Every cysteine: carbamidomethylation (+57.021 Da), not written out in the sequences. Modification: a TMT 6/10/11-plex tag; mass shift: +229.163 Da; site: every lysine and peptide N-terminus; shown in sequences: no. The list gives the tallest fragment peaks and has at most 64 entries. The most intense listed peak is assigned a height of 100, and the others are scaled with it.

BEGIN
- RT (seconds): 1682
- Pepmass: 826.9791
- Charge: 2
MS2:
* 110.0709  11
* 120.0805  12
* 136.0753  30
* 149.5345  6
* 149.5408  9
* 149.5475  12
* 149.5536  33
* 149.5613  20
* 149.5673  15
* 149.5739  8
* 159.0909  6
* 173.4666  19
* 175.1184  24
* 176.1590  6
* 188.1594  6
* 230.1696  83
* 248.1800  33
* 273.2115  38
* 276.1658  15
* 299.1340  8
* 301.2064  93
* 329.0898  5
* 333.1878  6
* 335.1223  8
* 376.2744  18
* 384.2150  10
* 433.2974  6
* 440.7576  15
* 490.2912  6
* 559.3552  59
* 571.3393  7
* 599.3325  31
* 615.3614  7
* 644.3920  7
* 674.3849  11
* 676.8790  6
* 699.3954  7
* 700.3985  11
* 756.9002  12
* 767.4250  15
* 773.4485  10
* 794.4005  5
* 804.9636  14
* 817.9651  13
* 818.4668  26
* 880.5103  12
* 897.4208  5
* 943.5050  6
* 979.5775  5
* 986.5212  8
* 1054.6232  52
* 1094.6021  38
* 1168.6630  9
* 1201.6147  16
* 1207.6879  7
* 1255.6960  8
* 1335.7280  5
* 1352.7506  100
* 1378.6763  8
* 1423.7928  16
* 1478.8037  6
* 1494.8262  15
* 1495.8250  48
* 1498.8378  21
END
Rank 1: APSNPALVDLIASR - very high
Molecular formula: C70[13C]4H126N19[15N]O22 | Calculated mass: 1651.9460 Da | Precursor mass error: -1.4 ppm | Bonds covered: 11 of 13 | From protein: ATP phosphoribosyltransferase (CTHT_0059680, G0SET9) | Protein positions: 242-255
Fragment annotation: 175.1184 y1, 230.1696 whole tag, 273.2115 a1, 299.1340 int(PSN), 301.2064 b1, 333.1878 y3, 559.3552 y5, 571.3393 a4, 599.3325 b4, 674.3849 y6, 676.8790 y13²⁺, 767.4250 b6, 773.4485 y7, 817.9651 p-H2O²⁺, 818.4668 p-NH3²⁺, 880.5103 b7, 979.5775 b8, 1054.6232 y10, 1094.6021 b9, 1168.6630 y11, 1207.6879 b10, 1255.6960 y12, 1335.7280 y13-NH3, 1352.7506 y13

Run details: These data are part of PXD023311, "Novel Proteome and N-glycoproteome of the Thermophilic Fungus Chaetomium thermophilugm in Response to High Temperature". In terms of species, the sample is from Thermochaetoides thermophila. Sample details: strain: CGMCC 3.17990; material: mycelium; medium: CCM medium; time: 3 days growth; temperature: 30, 50 and 55 °C mixed in one TMT set; fraction: 15. Protease used: trypsin. Setup: Q Exactive Plus, HCD.